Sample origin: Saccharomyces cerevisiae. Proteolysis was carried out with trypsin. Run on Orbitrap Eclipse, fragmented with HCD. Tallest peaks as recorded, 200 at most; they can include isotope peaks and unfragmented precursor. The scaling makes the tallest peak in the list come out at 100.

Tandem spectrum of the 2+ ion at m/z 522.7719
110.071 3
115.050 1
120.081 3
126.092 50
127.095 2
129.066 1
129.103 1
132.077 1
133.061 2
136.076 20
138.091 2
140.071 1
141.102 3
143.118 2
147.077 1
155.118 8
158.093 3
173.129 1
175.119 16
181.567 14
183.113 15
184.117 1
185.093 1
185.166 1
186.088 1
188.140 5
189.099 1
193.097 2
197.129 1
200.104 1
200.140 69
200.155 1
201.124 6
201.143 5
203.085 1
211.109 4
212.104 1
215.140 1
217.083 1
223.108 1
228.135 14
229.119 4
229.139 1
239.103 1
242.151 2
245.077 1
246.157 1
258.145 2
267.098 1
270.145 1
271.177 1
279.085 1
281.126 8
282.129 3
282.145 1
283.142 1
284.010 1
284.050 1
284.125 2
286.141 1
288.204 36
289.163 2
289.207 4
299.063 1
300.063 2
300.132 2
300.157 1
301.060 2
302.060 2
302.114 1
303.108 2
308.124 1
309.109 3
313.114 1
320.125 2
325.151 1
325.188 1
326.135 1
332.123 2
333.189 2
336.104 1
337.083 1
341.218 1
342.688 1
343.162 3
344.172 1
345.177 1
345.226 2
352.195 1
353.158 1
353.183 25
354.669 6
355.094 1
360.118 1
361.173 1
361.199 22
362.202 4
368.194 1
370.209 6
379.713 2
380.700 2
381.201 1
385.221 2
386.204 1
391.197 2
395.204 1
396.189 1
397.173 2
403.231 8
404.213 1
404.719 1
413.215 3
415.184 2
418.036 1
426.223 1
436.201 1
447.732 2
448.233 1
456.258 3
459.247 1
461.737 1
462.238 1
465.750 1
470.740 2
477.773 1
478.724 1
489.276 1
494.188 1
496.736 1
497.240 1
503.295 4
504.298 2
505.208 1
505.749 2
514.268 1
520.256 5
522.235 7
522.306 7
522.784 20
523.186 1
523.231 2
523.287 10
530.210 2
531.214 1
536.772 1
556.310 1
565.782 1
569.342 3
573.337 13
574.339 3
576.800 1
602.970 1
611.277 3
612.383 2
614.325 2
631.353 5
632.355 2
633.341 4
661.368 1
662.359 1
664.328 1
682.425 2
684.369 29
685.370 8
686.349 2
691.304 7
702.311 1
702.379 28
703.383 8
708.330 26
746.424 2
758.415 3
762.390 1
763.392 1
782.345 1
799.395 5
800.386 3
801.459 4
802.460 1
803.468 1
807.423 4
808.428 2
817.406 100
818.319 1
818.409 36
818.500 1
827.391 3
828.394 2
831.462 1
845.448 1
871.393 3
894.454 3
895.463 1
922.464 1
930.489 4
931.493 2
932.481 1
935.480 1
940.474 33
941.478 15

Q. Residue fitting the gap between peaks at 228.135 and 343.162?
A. Subtraction gives 115.027, which matches the residue mass of aspartate (D) (115.027).

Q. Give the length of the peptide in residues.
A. A total of 8 residues.

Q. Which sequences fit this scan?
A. NLDEK[Acetyl]DLR
Probability: 99%

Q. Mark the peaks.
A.
126.092 → imm K(ac)-NH3
127.095 → imm K(ac)-NH3 isotope
143.118 → imm K(ac)
158.093 → y1-NH3
175.119 → y1
200.140 → a2
201.124 → internal LD-CO
201.143 → a2 isotope
211.109 → b2-NH3
217.083 → internal DE-CO
228.135 → b2
229.119 → internal LD
229.139 → b2 isotope
245.077 → internal DE
258.145 → internal K[Acetyl]D-CO
271.177 → y2-NH3
282.145 → internal EK[Acetyl]-H2O
286.141 → internal K[Acetyl]D
288.204 → y2
289.207 → y2 isotope
300.157 → internal EK[Acetyl]
325.151 → b3-H2O
326.135 → b3-NH3
342.688 → y5-H2O++
343.162 → b3
385.221 → y3-H2O
386.204 → y3-NH3
397.173 → internal DEK[Acetyl]-H2O
403.231 → y3
415.184 → internal DEK[Acetyl]
465.750 → y7++
530.210 → internal DEK[Acetyl]D
531.214 → internal DEK[Acetyl]D isotope
556.310 → y4-NH3
573.337 → y4
574.339 → y4 isotope
684.369 → y5-H2O
685.370 → y5-H2O isotope
702.379 → y5
703.383 → y5 isotope
799.395 → y6-H2O
800.386 → y6-NH3
817.406 → y6
818.409 → y6 isotope
930.489 → y7
931.493 → y7 isotope

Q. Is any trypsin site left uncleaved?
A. There are none.

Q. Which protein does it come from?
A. Poly(A) polymerase (PAP1, P29468), residues 179 to 186.

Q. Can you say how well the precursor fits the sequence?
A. The calculated value is m/z 522.7696, and the resulting error is +4.3 ppm.